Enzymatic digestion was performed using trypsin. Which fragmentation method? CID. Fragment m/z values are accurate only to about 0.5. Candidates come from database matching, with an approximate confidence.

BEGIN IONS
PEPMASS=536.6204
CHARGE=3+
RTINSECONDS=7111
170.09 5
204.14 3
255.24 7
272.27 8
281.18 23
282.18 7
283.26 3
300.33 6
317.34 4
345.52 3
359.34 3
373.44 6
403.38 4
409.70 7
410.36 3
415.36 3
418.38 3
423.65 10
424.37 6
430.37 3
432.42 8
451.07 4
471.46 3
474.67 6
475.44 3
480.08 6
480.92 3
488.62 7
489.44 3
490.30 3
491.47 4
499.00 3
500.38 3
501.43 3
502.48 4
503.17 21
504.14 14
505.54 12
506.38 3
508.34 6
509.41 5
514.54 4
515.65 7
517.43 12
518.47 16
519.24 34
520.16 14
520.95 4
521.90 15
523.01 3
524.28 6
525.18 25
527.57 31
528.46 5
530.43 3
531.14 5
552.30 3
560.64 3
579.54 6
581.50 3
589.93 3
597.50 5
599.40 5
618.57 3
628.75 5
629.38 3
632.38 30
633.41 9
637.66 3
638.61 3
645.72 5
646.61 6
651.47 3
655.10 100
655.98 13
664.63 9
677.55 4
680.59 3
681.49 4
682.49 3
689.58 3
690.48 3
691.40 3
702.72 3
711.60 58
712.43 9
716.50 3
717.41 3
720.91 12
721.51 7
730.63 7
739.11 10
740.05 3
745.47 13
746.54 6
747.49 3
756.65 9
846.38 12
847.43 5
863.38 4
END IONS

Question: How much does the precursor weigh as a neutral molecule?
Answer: Neutral mass: 1606.839 Da; formula: (m/z − 1.00728) × 3.

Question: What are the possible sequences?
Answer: WLDRYEIDSLIGK, probability 0.99

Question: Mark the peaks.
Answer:
y2: 204.14
y4: 430.37
y5: 517.43
y6: 632.38
y7: 745.47
y9²⁺: 519.24
y11²⁺: 655.10
y12²⁺: 711.60
b3: 415.36
b6: 863.38
b6²⁺: 432.42
y6 isotope: 633.41
y7 isotope: 746.54

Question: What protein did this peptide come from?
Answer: dual-specificity kinase (A0A8W8KZI7), residues 159 to 171; the same sequence is also encoded elsewhere (other genes: 2).

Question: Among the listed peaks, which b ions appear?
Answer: b3 and b6.

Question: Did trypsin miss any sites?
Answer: Yes, 1: after R4.